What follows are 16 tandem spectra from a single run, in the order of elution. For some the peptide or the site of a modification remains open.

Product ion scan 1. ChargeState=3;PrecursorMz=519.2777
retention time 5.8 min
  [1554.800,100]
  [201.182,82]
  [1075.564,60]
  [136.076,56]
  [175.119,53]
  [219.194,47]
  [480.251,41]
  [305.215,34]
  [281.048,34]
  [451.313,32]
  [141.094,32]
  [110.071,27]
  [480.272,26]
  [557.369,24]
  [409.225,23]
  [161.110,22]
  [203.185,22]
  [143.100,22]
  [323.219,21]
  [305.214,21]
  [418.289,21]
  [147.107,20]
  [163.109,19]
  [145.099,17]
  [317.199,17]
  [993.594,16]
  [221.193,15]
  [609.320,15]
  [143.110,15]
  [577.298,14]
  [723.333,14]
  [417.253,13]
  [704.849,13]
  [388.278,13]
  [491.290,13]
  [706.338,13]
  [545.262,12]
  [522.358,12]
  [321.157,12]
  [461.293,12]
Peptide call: (itraq8)-LREEQDAAYR picked at isotope +1 [0.90]
Mods: an iTRAQ 8-plex tag on the N-terminus
Chemical formula: C59[13C]7H107N20[15N]O22
Share of listed intensity explained: 39%
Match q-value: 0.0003
Neutral mass: 1554.811 Da (M+1 peak)
Identified fragments: Y immonium 136.076, y1+ 175.119, y2-NH3+ 321.157, y3+ 409.225, b1+ 418.289, y4+ 480.251, b2-NH3+ 557.369, b8++ 609.320, y6+ 723.333, b6+ 1075.564, precursor+ 1554.800

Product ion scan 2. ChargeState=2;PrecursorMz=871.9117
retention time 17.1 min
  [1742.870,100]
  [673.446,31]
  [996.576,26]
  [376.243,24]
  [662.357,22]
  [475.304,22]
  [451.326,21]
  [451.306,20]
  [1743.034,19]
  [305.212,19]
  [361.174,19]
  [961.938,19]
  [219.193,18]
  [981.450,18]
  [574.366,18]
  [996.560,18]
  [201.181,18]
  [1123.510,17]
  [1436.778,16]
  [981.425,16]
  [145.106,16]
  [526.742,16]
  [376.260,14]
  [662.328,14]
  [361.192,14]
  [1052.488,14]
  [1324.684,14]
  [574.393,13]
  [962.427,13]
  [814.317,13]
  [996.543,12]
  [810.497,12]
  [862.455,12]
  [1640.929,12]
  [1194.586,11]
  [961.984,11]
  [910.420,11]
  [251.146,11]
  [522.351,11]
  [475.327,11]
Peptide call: (itraq8)-SSEFEAAIQN(deam)GER [0.30]; or (itraq8)-SSEFEAAIQ(deam)NGER [0.05]; or none of these [0.65]
Neutral mass: 1741.809 Da
Identified fragments (top candidate): tag ion 305.212

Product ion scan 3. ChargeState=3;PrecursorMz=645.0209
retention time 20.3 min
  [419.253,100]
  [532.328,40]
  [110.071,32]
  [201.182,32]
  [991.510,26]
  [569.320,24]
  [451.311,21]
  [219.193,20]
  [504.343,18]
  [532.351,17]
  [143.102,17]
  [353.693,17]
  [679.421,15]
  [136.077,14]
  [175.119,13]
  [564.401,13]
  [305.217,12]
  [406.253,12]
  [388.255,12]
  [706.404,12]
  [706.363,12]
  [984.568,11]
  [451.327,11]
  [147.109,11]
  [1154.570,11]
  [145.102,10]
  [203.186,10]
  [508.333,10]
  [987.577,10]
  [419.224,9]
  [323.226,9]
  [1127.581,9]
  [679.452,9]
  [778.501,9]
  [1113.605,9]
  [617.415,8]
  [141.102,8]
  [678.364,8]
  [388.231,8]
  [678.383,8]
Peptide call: (itraq8)-TYHIGDYVDIK(itraq8) picked at isotope +1 [0.99]
Mods: an iTRAQ 8-plex tag on the N-terminus and an iTRAQ 8-plex tag on K11
Chemical formula: C75[13C]14H138N20[15N]2O25
Share of listed intensity explained: 32%
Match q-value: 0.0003
Neutral mass: 1932.041 Da (M+1 peak)
Identified fragments: H immonium 110.071, Y immonium 136.077, b3++ 353.693, b1+ 406.253, y1+ 451.311, y2+ 564.401, b2+ 569.320, a3+ 678.383, y3+ 679.421, y4+ 778.501, b6+ 991.510, y7+ 1113.605, b7+ 1154.570

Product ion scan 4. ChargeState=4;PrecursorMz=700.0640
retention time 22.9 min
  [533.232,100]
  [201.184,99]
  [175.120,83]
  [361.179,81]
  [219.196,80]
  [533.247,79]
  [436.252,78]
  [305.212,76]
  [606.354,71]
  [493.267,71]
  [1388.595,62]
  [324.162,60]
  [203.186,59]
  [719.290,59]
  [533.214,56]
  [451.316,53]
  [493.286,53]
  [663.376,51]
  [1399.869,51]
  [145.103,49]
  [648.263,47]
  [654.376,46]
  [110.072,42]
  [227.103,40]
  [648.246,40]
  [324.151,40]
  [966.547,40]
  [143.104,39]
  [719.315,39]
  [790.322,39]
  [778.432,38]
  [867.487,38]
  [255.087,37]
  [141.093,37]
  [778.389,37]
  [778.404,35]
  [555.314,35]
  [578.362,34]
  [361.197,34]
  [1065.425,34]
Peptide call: (itraq8)-MGLGN(deam)SETQGEPPEFGAAADGDADR [0.65]; or (itraq8)-MGLGNSETQGEPPEFGAAADGDADR picked at isotope +1 [0.30]
Organism: Arachis hypogaea
Neutral mass: 2796.227 Da
Identified fragments (top candidate): y1+ 175.120, tag ion 305.212, internal-EPP 324.151, y3+ 361.179, b1+ 436.252, b2+ 493.267, y5+ 533.232, a3+ 578.362, b3+ 606.354, y6+ 648.263, b4+ 663.376, y7+ 719.290, b5+ 778.404, y8+ 790.322, y14+ 1388.595

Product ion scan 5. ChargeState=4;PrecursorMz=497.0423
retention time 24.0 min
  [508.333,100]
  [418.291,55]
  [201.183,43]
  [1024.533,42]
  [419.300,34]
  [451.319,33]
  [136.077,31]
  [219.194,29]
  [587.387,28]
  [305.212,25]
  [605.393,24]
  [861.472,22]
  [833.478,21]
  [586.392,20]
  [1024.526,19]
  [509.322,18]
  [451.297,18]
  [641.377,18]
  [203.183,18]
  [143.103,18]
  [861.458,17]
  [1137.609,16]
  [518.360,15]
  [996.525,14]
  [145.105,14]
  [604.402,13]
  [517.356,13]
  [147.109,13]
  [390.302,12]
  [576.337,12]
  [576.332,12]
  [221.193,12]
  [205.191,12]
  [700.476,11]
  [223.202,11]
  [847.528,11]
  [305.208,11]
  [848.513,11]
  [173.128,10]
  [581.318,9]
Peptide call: (itraq8)-RN(deam)DGIYIINLGK(itraq8) [0.70]; or (itraq8)-R(cit)NDGIYIINLGK(itraq8) [0.25]
Neutral mass: 1984.140 Da
Identified fragments (top candidate): Y immonium 136.077, tag ion 305.212, y1+ 451.319, y2+ 508.333, b2+ 576.337, y3-NH3+ 604.402, a5+ 833.478, b5+ 861.472, b6+ 1024.533, b7+ 1137.609

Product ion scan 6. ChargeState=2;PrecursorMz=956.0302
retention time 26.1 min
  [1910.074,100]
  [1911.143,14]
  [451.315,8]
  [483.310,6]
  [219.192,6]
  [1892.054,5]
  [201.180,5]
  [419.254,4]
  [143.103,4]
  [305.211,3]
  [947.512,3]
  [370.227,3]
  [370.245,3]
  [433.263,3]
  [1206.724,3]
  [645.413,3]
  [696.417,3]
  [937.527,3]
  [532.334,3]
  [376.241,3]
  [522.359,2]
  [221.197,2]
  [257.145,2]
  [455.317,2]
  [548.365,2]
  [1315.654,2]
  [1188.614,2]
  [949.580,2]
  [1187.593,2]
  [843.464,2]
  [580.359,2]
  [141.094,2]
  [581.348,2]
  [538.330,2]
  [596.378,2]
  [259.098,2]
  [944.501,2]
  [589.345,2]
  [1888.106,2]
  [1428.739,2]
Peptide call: (itraq8)-QGVDGSIWQLAK(itraq8) picked at isotope +1 [0.25]; or (itraq8)-Q(deam)GVDGSIWQLAK(itraq8) [0.15]; or none of these [0.60]
Neutral mass: 1910.046 Da (M+1 peak)
Identified fragments (top candidate): b1+ 433.263, y1+ 451.315, y2+ 522.359, b7-NH3+ 944.501, y5+ 949.580, y8+ 1206.724

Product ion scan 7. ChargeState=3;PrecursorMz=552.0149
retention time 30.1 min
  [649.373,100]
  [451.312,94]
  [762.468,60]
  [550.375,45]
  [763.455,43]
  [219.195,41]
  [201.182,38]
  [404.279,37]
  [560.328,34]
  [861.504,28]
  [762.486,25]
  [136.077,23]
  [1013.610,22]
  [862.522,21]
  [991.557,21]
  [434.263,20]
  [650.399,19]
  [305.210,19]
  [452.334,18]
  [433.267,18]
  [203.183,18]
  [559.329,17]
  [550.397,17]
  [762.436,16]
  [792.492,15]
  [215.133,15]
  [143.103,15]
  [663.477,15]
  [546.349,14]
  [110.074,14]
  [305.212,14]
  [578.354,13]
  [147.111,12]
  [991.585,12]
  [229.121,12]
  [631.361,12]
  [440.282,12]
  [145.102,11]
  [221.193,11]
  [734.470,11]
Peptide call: (itraq8)-VSSALVEIVK(itraq8) picked at isotope +1 [0.99]
Mods: an iTRAQ 8-plex tag on the N-terminus and an iTRAQ 8-plex tag on K10
Chemical formula: C61[13C]14H133N17[15N]2O21
Share of listed intensity explained: 40%
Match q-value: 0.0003
Neutral mass: 1653.023 Da (M+1 peak)
Identified fragments: tag ion 305.212, b1+ 404.279, y1+ 451.312, y2+ 550.397, b3-H2O+ 560.328, b3+ 578.354, b4-H2O+ 631.361, b4+ 649.373, y3+ 663.477, a5+ 734.470, b5+ 762.468

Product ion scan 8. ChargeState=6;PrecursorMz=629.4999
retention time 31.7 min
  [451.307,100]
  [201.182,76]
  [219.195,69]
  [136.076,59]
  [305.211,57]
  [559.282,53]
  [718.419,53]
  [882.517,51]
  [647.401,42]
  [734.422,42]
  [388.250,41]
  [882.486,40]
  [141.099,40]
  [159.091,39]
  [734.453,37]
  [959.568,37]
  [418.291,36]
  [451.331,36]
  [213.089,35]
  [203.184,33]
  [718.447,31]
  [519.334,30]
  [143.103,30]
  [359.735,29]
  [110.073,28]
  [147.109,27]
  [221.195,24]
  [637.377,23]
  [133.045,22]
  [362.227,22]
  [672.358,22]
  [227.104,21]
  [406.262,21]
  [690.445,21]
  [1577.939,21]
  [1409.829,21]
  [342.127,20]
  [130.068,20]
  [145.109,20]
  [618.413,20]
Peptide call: (itraq8)-TLQALQYVQENPDEVC(cam)PAGWK(itraq8)PGEK(itraq8) picked at isotope +2 [0.75]; or (itraq8)-TLQALQYVQEN(deam)PDEVC(cam)PAGWK(itraq8)PGEK(itraq8) picked at isotope +1 [0.10]; or none of these [0.15]
Neutral mass: 3770.956 Da (M+2 peak)
Identified fragments (top candidate): Y immonium 136.076, W immonium 159.091, tag ion 305.211, internal-PDE 342.127, b1+ 406.262, b2+ 519.334, y3+ 637.377, b3+ 647.401, a4+ 690.445, b4+ 718.447, y4+ 734.422, b6+ 959.568, y7+ 1409.829, y9+ 1577.939

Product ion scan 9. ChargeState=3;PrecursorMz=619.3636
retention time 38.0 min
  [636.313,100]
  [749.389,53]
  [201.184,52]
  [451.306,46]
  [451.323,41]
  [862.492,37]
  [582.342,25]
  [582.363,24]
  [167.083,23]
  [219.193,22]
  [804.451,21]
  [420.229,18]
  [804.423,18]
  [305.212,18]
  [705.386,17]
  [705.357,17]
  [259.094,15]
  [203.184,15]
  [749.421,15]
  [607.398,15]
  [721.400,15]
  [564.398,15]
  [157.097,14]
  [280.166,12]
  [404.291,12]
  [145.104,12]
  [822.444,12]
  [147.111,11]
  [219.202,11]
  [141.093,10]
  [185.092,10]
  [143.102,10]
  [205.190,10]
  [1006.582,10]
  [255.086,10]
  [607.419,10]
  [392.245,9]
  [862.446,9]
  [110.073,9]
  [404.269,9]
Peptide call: (itraq8)-SVETTLAELGVK(itraq8) picked at isotope +1 [0.99]
Mods: an iTRAQ 8-plex tag on the N-terminus and an iTRAQ 8-plex tag on K12
Chemical formula: C68[13C]14H143N19[15N]2O26
Share of listed intensity explained: 17%
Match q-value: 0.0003
Neutral mass: 1855.069 Da (M+1 peak)
Identified fragments: tag ion 305.212, b1+ 392.245, y1+ 451.323, y3+ 607.398, b4+ 721.400, b5-H2O+ 804.451, b5+ 822.444, b7+ 1006.582

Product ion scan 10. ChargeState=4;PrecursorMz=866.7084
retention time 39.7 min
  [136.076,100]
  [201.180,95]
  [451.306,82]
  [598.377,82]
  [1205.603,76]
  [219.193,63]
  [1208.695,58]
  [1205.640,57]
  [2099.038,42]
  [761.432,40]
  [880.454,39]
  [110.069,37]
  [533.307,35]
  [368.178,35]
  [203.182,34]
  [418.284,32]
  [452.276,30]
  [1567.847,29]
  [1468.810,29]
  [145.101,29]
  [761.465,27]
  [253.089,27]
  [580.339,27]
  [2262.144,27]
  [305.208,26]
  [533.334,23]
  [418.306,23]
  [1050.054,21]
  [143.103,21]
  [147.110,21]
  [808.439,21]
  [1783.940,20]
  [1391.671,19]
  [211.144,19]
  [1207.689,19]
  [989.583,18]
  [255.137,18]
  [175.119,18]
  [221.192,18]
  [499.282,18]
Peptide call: (itraq8)-LDEGGK(itraq8)PYVTDNSNYIVDLYFK(itraq8) picked at isotope +1 [0.60]; or none of these [0.40]
Neutral mass: 3462.804 Da (M+1 peak)
Identified fragments: Y immonium 136.076, tag ion 305.208, b2+ 533.334, y2+ 598.377, y3+ 761.465, b14++ 1050.054, b6+ 1208.695, b8+ 1468.810, b11+ 1783.940, b14+ 2099.038, b15+ 2262.144

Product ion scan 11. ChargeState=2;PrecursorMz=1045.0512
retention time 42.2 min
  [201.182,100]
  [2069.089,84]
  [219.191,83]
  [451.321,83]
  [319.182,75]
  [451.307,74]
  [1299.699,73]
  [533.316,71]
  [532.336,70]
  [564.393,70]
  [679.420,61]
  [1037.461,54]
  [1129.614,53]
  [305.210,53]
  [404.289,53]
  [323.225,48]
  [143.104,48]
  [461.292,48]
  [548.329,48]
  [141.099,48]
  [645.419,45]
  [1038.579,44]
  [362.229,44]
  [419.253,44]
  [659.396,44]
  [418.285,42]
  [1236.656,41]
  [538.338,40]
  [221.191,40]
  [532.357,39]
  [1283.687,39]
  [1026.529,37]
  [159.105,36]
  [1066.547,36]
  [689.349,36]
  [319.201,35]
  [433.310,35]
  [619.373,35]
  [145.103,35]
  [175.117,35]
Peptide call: (itraq8)-GVSAWNFDLDDLK(itraq8) picked at isotope +1 [0.98]
Mods: an iTRAQ 8-plex tag on the N-terminus and an iTRAQ 8-plex tag on K13
Chemical formula: C81[13C]14H146N22[15N]2O28
Share of listed intensity explained: 27%
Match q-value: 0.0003
Neutral mass: 2088.088 Da (M+1 peak)
Identified fragments: tag ion 305.210, b1+ 362.229, a2+ 433.310, y1+ 451.321, b2+ 461.292, b3+ 548.329, y2+ 564.393, b4+ 619.373, y3+ 679.420, b7+ 1066.547, y8+ 1283.687

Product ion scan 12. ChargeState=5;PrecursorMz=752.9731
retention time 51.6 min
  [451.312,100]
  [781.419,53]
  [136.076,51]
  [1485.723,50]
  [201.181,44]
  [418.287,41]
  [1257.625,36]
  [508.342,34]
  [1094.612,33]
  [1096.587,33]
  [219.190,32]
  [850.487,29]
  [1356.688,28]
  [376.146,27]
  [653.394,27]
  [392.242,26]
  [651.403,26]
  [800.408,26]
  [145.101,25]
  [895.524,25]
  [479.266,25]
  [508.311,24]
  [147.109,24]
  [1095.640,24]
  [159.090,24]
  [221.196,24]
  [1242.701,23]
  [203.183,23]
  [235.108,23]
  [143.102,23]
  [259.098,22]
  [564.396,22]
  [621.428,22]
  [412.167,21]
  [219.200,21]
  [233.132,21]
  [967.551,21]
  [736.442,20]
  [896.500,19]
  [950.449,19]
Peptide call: (itraq8)-SVTLHDEGNVELWDLSSN(deam)FVFSENDIGK(itraq8) [0.50]; or (itraq8)-SVTLHDEGNVELWDLSSNFVFSENDIGK(itraq8) picked at isotope +1 [0.35]; or none of these [0.15]
Organism: Arachis hypogaea
Neutral mass: 3759.829 Da
Identified fragments (top candidate): W immonium 159.090, b1+ 392.242, y1+ 451.312, b6++ 479.266, y2+ 508.342, y3+ 621.428, y4+ 736.442, y5+ 850.487, b14++ 950.449, b9+ 1257.625, b10+ 1356.688, b11+ 1485.723

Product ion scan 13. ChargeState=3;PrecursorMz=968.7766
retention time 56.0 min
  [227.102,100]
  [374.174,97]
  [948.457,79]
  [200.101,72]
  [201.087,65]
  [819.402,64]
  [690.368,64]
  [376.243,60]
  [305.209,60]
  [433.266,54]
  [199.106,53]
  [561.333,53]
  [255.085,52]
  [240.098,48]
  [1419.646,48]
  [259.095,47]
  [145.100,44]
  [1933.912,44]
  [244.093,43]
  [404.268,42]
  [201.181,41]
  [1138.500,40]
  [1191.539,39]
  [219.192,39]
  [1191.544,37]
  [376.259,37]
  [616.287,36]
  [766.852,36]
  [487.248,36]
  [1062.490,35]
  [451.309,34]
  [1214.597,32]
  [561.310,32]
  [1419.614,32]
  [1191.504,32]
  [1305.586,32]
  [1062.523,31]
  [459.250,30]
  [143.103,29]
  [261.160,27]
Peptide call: (itraq8)-AGQEEENEGGNIFSGFTPEFLEQA [0.90]
Mods: an iTRAQ 8-plex tag on the N-terminus
Chemical formula: C120[13C]7H186N31[15N]O46
Mass error: -11.2 ppm
Share of listed intensity explained: 42%
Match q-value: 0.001
Neutral mass: 2903.308 Da
Identified fragments: y2-H2O+ 200.101, y2-NH3+ 201.087, internal-EGG 244.093, tag ion 305.209, b1+ 376.243, b2+ 433.266, internal-PEFL 487.248, b3+ 561.333, b4+ 690.368, b5+ 819.402, b6+ 948.457, b7+ 1062.490, b8+ 1191.544, b10+ 1305.586, b11+ 1419.614

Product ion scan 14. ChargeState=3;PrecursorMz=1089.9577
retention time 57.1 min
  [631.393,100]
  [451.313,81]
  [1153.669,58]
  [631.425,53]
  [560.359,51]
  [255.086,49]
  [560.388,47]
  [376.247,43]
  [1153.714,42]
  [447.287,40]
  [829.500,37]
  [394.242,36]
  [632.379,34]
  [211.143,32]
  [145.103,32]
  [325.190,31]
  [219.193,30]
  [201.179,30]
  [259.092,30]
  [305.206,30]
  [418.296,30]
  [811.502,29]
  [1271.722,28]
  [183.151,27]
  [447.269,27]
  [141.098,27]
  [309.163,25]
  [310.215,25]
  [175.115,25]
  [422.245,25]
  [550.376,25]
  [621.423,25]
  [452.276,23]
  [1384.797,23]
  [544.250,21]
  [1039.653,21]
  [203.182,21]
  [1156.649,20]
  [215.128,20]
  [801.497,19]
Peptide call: (itraq8)-AALAPTPLNPPNLPLVLN(deam)SITSFAVK(itraq8) [0.80]; or none of these [0.20]
Neutral mass: 3266.851 Da
Identified fragments: b1+ 376.247, b2+ 447.287, y1+ 451.313, y2+ 550.376, y3+ 621.423, internal-PPNLPL 632.379, b6-H2O+ 811.502, b6+ 829.500, b8+ 1039.653, b9+ 1153.669, y9+ 1271.722, y10+ 1384.797

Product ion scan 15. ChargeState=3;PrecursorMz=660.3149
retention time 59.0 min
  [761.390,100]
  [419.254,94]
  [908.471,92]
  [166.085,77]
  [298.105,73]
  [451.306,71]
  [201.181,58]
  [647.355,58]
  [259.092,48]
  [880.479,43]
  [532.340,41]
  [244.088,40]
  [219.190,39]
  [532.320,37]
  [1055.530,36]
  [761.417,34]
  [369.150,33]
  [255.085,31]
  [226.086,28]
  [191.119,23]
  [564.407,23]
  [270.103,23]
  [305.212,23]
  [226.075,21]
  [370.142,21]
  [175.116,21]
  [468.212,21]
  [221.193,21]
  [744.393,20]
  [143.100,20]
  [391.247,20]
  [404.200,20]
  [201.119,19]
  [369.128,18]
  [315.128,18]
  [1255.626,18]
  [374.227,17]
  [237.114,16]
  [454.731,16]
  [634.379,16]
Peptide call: (itraq8)-NIDNFFAENEMLAF [0.99]
Mods: an iTRAQ 8-plex tag on the N-terminus
Chemical formula: C83[13C]7H131N20[15N]O27S
Mass error: -11.1 ppm
Share of listed intensity explained: 38%
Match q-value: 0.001
Organism: Arachis hypogaea
Neutral mass: 1977.923 Da
Identified fragments: y1+ 166.085, tag ion 305.212, internal-AEN 315.128, b1+ 419.254, b2+ 532.340, b3+ 647.355, b4-NH3+ 744.393, b4+ 761.417, a5+ 880.479, b5+ 908.471, b6+ 1055.530, b8+ 1255.626

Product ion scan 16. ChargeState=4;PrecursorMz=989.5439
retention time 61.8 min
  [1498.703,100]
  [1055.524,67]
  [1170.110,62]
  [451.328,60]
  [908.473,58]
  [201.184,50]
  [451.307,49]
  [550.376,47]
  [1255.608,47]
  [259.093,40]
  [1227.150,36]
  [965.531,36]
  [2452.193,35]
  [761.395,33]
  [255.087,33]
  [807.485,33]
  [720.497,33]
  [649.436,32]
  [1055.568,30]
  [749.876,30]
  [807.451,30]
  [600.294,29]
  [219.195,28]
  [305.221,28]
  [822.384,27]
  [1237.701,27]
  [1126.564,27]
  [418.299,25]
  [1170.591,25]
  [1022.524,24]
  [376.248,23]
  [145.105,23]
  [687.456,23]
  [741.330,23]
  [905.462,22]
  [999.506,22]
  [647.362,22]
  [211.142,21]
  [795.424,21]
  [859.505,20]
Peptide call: (itraq8)-LGLFDDIN(deam)GIQAHNPSILDLPLINAFQAVVK(itraq8) [0.45]; or (itraq8)-LGLFDDINGIQAHN(deam)PSILDLPLINAFQAVVK(itraq8) [0.05]; or none of these [0.50]
Neutral mass: 3954.146 Da
Identified fragments (top candidate): b1+ 418.299, y2+ 550.376, y4+ 720.497, b6+ 965.531, b16++ 999.506, b19++ 1170.110

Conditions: The sample was prepared from Arachis hypogaea. Digested with trypsin. Instrument | TripleTOF 5600.